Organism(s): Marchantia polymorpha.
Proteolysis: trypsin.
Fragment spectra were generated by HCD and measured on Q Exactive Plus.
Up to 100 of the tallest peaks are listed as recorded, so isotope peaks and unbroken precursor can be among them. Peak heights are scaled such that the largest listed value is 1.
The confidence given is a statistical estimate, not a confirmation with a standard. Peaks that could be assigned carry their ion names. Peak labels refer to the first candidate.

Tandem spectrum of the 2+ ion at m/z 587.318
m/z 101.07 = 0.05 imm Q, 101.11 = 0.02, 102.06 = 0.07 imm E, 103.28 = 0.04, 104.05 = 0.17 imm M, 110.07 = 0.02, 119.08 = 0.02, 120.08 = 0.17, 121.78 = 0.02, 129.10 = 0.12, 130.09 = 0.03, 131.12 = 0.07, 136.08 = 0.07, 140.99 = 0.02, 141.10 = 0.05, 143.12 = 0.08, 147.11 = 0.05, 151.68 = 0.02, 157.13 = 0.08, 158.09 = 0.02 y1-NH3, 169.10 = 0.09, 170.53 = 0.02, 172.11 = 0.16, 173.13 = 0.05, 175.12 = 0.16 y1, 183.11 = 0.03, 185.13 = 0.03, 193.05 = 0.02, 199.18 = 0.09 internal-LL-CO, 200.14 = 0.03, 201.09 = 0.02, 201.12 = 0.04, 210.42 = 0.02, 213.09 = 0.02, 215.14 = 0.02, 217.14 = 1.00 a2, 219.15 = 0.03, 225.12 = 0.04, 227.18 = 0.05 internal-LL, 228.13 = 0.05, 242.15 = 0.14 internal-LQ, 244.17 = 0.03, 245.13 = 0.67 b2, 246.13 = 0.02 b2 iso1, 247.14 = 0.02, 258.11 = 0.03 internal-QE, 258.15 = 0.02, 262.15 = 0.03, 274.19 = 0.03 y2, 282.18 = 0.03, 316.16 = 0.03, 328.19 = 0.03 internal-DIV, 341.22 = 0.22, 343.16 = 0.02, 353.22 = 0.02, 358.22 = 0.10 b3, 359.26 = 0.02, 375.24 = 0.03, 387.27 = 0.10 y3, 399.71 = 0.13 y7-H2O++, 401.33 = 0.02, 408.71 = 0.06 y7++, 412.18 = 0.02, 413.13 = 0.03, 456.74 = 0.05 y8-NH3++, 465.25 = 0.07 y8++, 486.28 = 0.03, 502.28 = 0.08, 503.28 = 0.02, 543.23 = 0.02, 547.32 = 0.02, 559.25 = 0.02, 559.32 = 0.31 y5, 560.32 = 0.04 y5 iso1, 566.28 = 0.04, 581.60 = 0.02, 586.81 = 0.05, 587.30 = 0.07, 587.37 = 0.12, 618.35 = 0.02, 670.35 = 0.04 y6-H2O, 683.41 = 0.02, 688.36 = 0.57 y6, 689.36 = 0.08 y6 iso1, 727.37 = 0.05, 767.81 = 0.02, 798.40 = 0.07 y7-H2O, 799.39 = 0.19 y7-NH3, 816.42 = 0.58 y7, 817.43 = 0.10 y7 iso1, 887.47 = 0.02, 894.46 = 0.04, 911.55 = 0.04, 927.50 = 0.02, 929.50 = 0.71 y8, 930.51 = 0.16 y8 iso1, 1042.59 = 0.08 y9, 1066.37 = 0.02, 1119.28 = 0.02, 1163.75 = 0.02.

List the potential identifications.
MLLQEGDIVR
P(correct): 0.99
Other possibilities: none

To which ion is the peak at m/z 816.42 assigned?
mz=816.42; ion=y7; description=the last 7 residues (QEGDIVR), charge 1+